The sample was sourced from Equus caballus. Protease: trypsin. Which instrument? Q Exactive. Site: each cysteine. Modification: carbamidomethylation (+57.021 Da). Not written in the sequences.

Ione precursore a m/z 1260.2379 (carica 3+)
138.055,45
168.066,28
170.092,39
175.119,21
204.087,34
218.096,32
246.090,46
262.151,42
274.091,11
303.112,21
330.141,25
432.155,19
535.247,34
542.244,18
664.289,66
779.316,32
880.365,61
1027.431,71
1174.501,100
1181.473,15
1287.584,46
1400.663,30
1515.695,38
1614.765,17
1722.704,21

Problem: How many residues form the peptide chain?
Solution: Number of residues: 34.

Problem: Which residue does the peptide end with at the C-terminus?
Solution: It is arginine (R).

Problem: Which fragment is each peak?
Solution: 1174.501 (y10) | 1027.431 (y9) | 664.289 (y6) | 880.365 (y8) | 246.090 (b2) | 1287.584 (y11) | 262.151 (y2) | 1515.695 (y13) | 535.247 (y5) | 218.096 (a2) | 779.316 (y7) | 1400.663 (y12) | 330.141 (internal SGNA) | 303.112 (b3) | 175.119 (y1) | 432.155 (b4) | 542.244 (internal PTDLD) | 1614.765 (y14) | 1181.473 (b10)

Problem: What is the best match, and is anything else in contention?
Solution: NMGEFCGTQRPTDLDISGNAVDLLFFTDESGESR
Conf.: 99%

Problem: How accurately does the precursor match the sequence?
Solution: theoretical_mz=1260.2368; error=+0.8 ppm.

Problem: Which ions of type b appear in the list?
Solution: b2, b3, b4 and b10.

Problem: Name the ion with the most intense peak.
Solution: The ion at m/z 1174.501 is y10, corresponding to the last 10 residues (FFTDESGESR), charge 1+.